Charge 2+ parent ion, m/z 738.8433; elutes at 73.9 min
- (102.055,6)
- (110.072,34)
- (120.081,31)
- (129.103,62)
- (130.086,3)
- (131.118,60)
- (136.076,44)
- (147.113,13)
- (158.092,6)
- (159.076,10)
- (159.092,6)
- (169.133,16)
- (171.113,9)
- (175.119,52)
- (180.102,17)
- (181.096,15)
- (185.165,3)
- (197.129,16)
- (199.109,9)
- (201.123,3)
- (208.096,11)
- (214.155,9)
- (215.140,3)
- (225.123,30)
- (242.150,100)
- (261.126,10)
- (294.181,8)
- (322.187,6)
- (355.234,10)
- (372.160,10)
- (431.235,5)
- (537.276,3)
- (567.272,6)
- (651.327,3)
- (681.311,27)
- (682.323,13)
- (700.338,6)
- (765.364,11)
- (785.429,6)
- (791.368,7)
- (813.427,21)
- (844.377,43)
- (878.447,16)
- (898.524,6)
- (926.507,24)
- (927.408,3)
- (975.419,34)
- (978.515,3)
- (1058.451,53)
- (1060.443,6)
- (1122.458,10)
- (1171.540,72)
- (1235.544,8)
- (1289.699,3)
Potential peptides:
1. LQLM[Oxidation]MYNNMFR: 98%
Chemical formula: C64H101N17O17S3 | Matched intensity: 55% | Bonds covered: 8 of 10
Peak identities:
y1: 175.119
y2: 322.187
y4: 567.272
y5: 681.311
y6: 844.377
y7: 975.419
y8: 1122.458
y9: 1235.544
b2: 242.150
b3: 355.234
y1-NH3: 158.092
y8-CH4SO: 1058.451
y9-CH4SO: 1171.540
b2-NH3: 225.123
a2: 214.155
int(LM[Oxidation]): 261.126
F immonium: 120.081
Y immonium: 136.076
Another precursor seems to contribute: GNRGDVTILPTLVINNAQYR (3+, m/z 738.74): y4 537.276, b7 700.338, y6 765.364, b8 813.427, y7 878.447, b9 926.507

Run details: Species: Arabidopsis thaliana. Experimental condition: strain: Col-0; material: roots; treatment: naphthyl acetic acid; dose: 5 µM; time: 3 days after treatment (17 days growth); medium: 0.3x Murashige and Skoog, 1% sucrose, liquid; extract: anti-GFP co-immunoprecipitation of crosslinked microsomes. The protease here was trypsin. Instrument | Q Exactive.